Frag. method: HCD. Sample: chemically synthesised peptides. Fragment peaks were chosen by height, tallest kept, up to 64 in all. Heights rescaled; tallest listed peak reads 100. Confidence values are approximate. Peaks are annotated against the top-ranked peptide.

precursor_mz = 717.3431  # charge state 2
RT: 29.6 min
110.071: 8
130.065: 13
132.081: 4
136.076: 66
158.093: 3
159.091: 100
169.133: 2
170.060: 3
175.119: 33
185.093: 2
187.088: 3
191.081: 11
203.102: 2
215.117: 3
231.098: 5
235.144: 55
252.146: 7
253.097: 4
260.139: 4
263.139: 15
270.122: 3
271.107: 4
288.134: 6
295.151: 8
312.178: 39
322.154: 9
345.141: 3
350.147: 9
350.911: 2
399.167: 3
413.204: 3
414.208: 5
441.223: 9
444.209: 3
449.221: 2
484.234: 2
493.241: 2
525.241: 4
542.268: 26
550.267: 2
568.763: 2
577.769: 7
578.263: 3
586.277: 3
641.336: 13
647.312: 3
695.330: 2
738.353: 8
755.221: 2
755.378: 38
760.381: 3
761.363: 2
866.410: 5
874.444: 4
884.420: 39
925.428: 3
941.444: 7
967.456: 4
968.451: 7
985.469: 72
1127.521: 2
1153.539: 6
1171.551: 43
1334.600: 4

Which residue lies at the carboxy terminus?
The residue is arginine (R).

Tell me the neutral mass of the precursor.
It is 1432.672 Da, since (m/z − 1.00728) × 2 gives that value.

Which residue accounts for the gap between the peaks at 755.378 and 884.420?
The two peaks differ by 129.042; this matches glutamate (E), residue mass 129.043.

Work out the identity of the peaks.
175.119 = y1 +R; 312.178 = y2 +H; 441.223 = y3 +E; 542.268 = y4 +T; 641.336 = y5 +V; 755.378 = y6 +N; 884.420 = y7 +E; 985.469 = y8 +T; 493.241 = y8^2; 1171.551 = y9 +W; 586.277 = y9^2; 1334.600 = y10 +Y; 263.139 = b2 +VY; 449.221 = b3 +W; 550.267 = b4 +T; 158.093 = y1-17; 295.151 = y2-17; 525.241 = y4-17; 738.353 = y6-17; 866.410 = y7-18; 967.456 = y8-18; 968.451 = y8-17; 484.234 = y8-18^2; 1153.539 = y9-18; 577.769 = y9-17^2; 235.144 = a2; 203.102 = internal-TE-28; 231.098 = internal-TE; 260.139 = internal-WT-28; 270.122 = internal-WT-18; 288.134 = internal-WT; 322.154 = internal-YW-28; 345.141 = internal-TEN; 350.147 = internal-YW; 444.209 = internal-TENV; 110.071 = Imm-H; 136.076 = Imm-Y; 159.091 = Imm-W

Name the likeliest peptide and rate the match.
  VYWTENVTEHR (prob. 99%)

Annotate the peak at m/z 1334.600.
The signal at m/z 1334.600 corresponds to y10, namely the last 10 residues (YWTENVTEHR), charge 1+.

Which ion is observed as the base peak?
m/z 159.091 = Imm-W; the immonium ion of tryptophan.

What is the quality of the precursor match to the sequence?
-1.3 ppm, based on a calculated m/z of 717.3440.